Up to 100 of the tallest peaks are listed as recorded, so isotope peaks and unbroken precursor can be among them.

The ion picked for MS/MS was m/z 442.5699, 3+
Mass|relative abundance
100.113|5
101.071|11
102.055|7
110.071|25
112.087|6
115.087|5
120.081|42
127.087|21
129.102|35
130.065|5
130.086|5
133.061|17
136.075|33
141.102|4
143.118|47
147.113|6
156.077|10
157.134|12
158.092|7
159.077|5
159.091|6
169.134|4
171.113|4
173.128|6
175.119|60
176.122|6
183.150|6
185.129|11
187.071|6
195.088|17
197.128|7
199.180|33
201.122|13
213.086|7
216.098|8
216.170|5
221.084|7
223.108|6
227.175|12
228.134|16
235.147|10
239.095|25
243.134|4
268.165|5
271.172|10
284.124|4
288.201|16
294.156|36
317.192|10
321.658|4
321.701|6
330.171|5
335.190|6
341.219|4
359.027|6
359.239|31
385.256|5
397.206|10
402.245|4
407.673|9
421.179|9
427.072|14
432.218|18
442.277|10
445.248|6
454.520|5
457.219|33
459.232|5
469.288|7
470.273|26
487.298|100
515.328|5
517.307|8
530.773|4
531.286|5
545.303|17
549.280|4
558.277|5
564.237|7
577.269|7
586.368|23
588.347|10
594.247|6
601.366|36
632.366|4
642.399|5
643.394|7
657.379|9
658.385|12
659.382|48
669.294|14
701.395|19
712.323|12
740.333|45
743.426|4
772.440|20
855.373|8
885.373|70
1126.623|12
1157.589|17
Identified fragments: 175.119 is y1 +R | 288.201 is y2 +L | 359.239 is y3 +A | 487.298 is y4 +Q | 586.368 is y5 +V | 772.440 is y7 +DA | 195.088 is b2 +GH | 294.156 is b3 +V | 457.219 is b4 +Y | 669.294 is b6 +PD | 740.333 is b7 +A | 158.092 is y1-NH3 | 271.172 is y2-NH3 | 469.288 is y4-H2O | 470.273 is y4-NH3 | 284.124 is internal PDA | 101.071 is immonium Q | 110.071 is immonium H | 112.087 is immonium R-NH3 | 136.075 is immonium Y | 176.122 is y1 isotope
Proposed peptide: GHVYPDAVQALR
Conf.: 99%
Modifications: none
Formula: C59H92N18O17
Share of listed intensity explained: 37%
Backbone bonds with an ion: 10 of 11
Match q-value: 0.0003
Species: Pseudomonas aeruginosa

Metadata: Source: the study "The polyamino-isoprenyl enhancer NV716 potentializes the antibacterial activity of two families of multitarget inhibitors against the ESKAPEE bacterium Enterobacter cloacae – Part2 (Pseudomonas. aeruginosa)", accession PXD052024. Sample source (organism): Pseudomonas aeruginosa BWHPSA046. Sample conditions: strain: PAO1; material: total cell lysate; extract: streptavidin enrichment of desthiobiotin-clicked proteins. Protein digestion was performed with trypsin. Tandem mass spectra were obtained on Q Exactive Plus. Where isotope peaks gave a fragment's charge, it was converted to its singly charged m/z.